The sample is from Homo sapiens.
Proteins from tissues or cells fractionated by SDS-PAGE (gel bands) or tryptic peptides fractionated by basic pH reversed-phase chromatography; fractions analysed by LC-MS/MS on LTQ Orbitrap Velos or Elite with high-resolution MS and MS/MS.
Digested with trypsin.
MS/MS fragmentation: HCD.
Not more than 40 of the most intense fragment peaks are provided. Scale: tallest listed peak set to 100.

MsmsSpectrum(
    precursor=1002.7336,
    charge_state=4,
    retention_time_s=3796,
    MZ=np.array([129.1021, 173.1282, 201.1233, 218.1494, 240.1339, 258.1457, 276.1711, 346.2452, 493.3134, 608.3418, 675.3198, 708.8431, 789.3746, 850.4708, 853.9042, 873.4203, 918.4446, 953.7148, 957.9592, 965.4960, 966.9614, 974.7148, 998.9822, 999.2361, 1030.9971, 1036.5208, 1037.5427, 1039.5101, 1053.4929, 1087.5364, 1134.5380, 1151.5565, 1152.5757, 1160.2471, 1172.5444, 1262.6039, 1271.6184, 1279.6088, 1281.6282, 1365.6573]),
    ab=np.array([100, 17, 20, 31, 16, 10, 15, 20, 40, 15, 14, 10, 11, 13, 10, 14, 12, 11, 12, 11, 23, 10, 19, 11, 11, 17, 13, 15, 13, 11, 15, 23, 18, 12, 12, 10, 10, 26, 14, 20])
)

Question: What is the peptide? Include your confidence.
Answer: LSSEDKETMEKAVEEKIEWLESHQDADIEDFKAK [99%]

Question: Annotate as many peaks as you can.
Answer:
* 129.1021 = y(1)-H2O
* 493.3134 = y(4)
* 218.1494 = y(2)
* 1279.6088 = y(11)
* 1151.5565 = y(10)
* 346.2452 = y(3)
* 201.1233 = b(2)
* 1365.6573 = y(23)++
* 1036.5208 = y(9)
* 173.1282 = a(2)
* 240.1339 = KE-H2O internal
* 608.3418 = y(5)
* 276.1711 = FK internal
* 1134.5380 = y(10)-NH3
* 675.3198 = b(12)++
* 873.4203 = y(15)++
* 1053.4929 = b(27)+++
* 850.4708 = y(7)
* 957.9592 = y(16)-NH3++
* 1172.5444 = b(30)+++
* 1030.9971 = y(17)++
* 1087.5364 = y(18)++
* 789.3746 = b(7)
* 965.4960 = y(8)
* 1271.6184 = y(21)-H2O++
* 853.9042 = b(15)++
* 258.1457 = KE internal
* 708.8431 = y(12)++
* 1262.6039 = y(11)-NH3

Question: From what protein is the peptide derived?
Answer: Endoplasmic reticulum chaperone BiP (HSPA5, P11021), residues 586 to 619.

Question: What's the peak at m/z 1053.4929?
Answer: The ion b(27)+++ accounts for m/z 1053.4929: the first 27 residues (LSSEDKETMEKAVEEKIEWLESHQDAD), charge 3+.

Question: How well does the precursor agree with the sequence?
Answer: A theoretical m/z of 1002.7321 puts the error at +1.5 ppm.

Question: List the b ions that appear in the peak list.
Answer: b2, b7, b12, b15, b27 and b30.